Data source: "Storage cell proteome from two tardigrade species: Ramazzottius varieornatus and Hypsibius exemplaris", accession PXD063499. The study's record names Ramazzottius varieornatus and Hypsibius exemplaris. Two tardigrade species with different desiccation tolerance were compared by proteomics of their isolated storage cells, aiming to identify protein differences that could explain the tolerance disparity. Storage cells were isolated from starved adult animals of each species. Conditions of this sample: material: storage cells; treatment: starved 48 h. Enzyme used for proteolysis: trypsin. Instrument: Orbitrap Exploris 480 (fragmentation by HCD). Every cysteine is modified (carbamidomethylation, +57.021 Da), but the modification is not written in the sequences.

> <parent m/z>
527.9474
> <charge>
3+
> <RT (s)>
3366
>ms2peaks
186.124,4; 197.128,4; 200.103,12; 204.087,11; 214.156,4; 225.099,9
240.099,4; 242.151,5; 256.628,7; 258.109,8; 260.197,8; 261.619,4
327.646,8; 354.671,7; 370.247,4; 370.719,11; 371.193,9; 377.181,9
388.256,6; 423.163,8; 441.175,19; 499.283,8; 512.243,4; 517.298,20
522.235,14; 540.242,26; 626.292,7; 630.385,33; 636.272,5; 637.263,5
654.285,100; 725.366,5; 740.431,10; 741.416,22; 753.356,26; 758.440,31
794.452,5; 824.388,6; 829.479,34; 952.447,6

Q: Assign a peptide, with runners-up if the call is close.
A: HSESVNVAQIEQIK, 0.99

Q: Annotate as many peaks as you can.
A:
y2: 260.20
y3: 388.26
y4: 517.30
y5: 630.39
y6: 758.44
y7: 829.48
b2: 225.10
b4: 441.18
b5: 540.24
b6: 654.29
b6^2: 327.65
b7: 753.36
b7^2: 377.18
b8: 824.39
b9: 952.45
y3-18: 370.25
y4-18: 499.28
y6-18: 740.43
y6-17: 741.42
y6-18^2: 370.72
b4-18: 423.16
b5-18: 522.24
b5-18^2: 261.62
b6-18: 636.27
b6-17: 637.26
a6: 626.29
internal AQ: 200.10
internal QI-28: 214.16
internal EQ-18: 240.10
internal QI: 242.15
internal EQ: 258.11
internal QIE: 371.19